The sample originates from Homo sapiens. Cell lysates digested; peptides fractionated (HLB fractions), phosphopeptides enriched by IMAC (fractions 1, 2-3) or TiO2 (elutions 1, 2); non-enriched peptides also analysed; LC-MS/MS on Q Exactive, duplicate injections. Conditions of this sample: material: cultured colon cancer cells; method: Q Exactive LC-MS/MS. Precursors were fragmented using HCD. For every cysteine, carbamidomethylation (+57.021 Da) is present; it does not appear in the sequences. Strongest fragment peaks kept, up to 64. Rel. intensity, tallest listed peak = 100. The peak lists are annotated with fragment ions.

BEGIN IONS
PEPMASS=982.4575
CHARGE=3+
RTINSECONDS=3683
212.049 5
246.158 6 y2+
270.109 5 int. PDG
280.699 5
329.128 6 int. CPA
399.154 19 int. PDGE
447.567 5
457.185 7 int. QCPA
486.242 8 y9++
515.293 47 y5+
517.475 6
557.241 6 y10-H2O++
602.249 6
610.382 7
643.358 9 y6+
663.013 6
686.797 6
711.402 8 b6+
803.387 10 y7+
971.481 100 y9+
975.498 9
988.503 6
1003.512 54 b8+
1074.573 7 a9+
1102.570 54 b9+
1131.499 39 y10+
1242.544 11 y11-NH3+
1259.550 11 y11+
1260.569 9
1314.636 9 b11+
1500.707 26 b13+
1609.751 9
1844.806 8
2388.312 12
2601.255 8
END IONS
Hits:
#1 CLRPALYEVPDGEWQCPACQPATAR, confident, 99%
Modifications: only the fixed ones
Formula: C126H193N37O39S3
Protein match: Tyrosine-protein kinase BAZ1B (BAZ1B, Q9UIG0)
Protein positions: 1213-1237
Stretches of unproven order: C1-L6, Y7-E8, P10-D11, G12-E13, P17-A18, P21-T23, A24-R25